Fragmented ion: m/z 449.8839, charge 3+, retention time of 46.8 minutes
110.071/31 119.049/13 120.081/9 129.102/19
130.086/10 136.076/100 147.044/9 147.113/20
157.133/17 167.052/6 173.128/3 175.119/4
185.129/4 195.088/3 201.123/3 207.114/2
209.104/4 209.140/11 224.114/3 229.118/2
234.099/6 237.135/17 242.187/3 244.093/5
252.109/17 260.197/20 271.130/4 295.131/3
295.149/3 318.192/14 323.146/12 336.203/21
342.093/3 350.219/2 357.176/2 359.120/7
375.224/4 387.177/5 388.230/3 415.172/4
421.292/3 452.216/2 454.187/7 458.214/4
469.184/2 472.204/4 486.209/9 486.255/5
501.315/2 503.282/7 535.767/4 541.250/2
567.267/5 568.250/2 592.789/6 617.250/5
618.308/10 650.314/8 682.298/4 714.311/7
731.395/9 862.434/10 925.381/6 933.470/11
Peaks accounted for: y1 (147.113), y2 (260.197), y3 (375.224), y4 (503.282), y5 (618.308), y6 (731.395), y7 (862.434), y8 (933.470), y9++ (535.767), y11++ (592.789), b4 (415.172), b5 (486.209), b6 (617.250), y1-H2O (129.102), y1-NH3 (130.086), y2-H2O (242.187), y4-NH3 (486.255), a4 (387.177), a5 (458.214), GH internal (195.088), LD-CO internal (201.123), HA internal (209.104), LD internal (229.118), DQ internal (244.093), GGH internal (252.109), GGHA internal (323.146), LDQ internal (357.176), DQD internal (359.120), LDQD internal (472.204), imm H (110.071), imm Y (136.076)
Proposed peptides: {"YGGHAMLDQDLK": "99%"}
Elemental formula: C58H90N16O19S
Calculated monoisotopic mass: 1346.6289 Da
Intensity explained: 63%
Bonds covered: 10 of 11
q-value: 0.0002
Precursor neutral mass: 1346.630 Da
Stretches of unproven order: none

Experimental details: Protease: trypsin. MS/MS on Orbitrap Exploris 480, fragmentation by HCD.